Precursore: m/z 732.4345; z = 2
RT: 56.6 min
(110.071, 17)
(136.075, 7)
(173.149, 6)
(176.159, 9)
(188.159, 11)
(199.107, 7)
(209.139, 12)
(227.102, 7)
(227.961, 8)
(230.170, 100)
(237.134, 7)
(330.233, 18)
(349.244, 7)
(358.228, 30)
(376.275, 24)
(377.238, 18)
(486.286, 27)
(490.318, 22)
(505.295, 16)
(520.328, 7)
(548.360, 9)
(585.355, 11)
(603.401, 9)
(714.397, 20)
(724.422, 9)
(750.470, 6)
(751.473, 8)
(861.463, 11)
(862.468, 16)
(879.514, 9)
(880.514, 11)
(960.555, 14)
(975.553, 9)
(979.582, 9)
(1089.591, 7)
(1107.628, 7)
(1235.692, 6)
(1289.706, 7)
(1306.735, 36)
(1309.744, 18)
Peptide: [+229.1629]-QQVEFINK[+229.1629], probability 99%
Calculated mass: 1462.8550 Da | Backbone bonds with an ion: 7 of 7 | Measured neutral mass: 1462.854 Da
Peaks accounted for:
* 230.17 = intact tag
* 358.23 = b(1)
* 486.29 = b(2)
* 376.28 = y(1)
* 490.32 = y(2)
* 714.40 = b(4)
* 330.23 = a(1)
* 861.46 = b(5)
* 585.36 = b(3)
* 879.51 = y(5)
* 603.40 = y(3)
* 750.47 = y(4)

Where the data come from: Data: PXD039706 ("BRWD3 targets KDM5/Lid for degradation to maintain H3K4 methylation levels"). Sample origin: Drosophila melanogaster. Sample details: material: embryos; time: 18-24 h after egg laying; extract: anti-HA immunoprecipitation; mixed conditions: BRWD3-HA IP and Oregon-R control IP, 3 replicates each. For digestion, trypsin was used. Instrument: Orbitrap Fusion (fragmentation by HCD).